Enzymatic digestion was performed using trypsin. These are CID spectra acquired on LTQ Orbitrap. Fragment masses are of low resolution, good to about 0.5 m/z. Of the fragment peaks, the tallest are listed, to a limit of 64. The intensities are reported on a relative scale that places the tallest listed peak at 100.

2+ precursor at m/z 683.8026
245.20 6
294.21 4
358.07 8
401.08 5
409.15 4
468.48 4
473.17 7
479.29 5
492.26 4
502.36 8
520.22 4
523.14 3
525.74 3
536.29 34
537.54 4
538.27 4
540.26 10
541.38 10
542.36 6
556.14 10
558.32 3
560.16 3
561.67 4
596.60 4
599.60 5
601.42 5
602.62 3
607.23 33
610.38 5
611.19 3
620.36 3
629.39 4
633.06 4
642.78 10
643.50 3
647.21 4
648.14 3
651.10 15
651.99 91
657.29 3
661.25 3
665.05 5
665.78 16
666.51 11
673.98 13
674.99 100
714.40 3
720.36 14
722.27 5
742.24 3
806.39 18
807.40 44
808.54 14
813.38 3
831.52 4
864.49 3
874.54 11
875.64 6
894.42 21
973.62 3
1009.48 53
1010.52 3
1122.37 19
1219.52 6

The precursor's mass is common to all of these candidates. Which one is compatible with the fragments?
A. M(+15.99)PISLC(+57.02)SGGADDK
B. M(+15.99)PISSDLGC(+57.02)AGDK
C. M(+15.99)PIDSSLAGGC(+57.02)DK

Option C. Matched b and y ions: 8 for A, 10 for B and 17 for C.

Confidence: 99%
Ion assignments: 358.07 (b3), 473.17 (b4), 479.29 (y4), 536.29 (y5), 560.16 (b5), 607.23 (y6), 610.38 (y12^2+), 629.39 (b6-H2O), 647.21 (b6), 674.99 (parent-H2O^2+), 720.36 (y7), 807.40 (y8), 808.54 (y8 isotope), 813.38 (b8-H2O), 831.52 (b8), 894.42 (y9), 1009.48 (y10), 1010.52 (y10 isotope), 1122.37 (y11), 1219.52 (y12)